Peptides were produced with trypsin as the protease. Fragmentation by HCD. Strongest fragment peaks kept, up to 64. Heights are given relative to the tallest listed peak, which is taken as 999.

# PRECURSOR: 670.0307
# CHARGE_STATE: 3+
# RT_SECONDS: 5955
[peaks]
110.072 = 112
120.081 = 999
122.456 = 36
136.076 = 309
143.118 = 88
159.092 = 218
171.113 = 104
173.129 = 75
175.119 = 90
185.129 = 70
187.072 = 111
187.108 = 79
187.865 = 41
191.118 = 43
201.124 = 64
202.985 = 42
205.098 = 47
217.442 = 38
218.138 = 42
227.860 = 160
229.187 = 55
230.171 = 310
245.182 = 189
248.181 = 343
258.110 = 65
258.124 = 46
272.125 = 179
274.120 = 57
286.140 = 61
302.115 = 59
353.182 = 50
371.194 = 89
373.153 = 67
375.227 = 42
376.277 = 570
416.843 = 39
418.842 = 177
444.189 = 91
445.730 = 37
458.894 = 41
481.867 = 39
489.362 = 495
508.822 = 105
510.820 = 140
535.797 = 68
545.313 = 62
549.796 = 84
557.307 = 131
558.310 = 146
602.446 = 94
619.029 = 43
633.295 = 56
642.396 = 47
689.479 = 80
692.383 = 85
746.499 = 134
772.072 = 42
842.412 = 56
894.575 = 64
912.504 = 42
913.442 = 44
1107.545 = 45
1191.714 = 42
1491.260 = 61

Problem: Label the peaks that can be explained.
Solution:
- 120.081: Imm-F
- 143.118: a2
- 159.092: Imm-W
- 171.113: b2
- 173.129: SL-CO internal
- 185.129: AL internal
- 187.072: AD internal
- 201.124: SL internal
- 205.098: FG internal
- 230.171: whole tag
- 245.182: y2²⁺
- 258.110: GEA internal
- 258.124: WA internal
- 274.120: DW-CO internal
- 286.140: b3
- 302.115: DW internal
- 371.194: ALGE internal
- 373.153: ADW internal
- 376.277: y1
- 444.189: ADWA internal
- 489.362: y2
- 602.446: y3
- 689.479: y4
- 746.499: y5
- 842.412: b8
- 913.442: b9

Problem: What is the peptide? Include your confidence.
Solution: VADWALGEAMAFGSLLK[TMT6plex]
Confidence: 0.99

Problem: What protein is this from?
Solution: 2-oxoglutarate dehydrogenase, mitochondrial (Ogdh1, A8JNU6), residues 643 to 659.

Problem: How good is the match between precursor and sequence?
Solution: 0.0 ppm, based on a calculated m/z of 670.0307.

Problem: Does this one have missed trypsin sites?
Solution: It has none.

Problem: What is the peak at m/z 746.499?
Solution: The m/z 746.499 peak is y5, meaning the last 5 residues (GSLLK), charge 1+.